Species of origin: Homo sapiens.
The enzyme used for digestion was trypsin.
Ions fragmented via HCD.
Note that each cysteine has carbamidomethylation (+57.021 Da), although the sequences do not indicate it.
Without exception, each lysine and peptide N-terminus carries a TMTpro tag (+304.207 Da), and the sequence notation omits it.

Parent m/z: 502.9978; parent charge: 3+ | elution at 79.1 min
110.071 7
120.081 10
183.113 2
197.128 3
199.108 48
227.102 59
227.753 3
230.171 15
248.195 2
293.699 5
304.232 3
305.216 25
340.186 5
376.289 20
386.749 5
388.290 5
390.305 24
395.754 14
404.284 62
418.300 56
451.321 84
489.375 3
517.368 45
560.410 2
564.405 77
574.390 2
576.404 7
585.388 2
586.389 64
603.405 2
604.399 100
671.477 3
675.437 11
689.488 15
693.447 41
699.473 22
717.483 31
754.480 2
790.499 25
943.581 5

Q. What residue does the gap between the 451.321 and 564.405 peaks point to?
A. Measured gap 113.084 versus residue mass 113.084: a match to leucine or isoleucine (L/I).

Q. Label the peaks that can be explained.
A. y1 +K = 451.321, y2 +L = 564.405, y3 +E = 693.447, y4 +P = 790.499, y4(2+) = 395.754, b1 +V = 404.284, b2 +I = 517.368, b3 +S = 604.399, b4 +L = 717.483, b6 +PE = 943.581, y3-H2O = 675.437, y4-H2O(2+) = 386.749, b3-H2O = 586.389, b4-H2O = 699.473, a1 = 376.289, a2 = 489.375, a3 = 576.404, a4 = 689.488, internal-PE-CO = 199.108, internal-PE = 227.102, internal-LPE = 340.186, intact tag = 305.216

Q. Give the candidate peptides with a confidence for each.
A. VISLPELK
Posterior probability: 0.99

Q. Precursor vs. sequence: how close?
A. The m/z calculates to 502.9965, so the error is +2.5 ppm.

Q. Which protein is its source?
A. SPARC-related modular calcium-binding protein 1 (SMOC1, Q9H4F8), residues 415 to 422.

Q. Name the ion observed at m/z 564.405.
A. The ion y2 accounts for m/z 564.405: the last 2 residues (LK), charge 1+.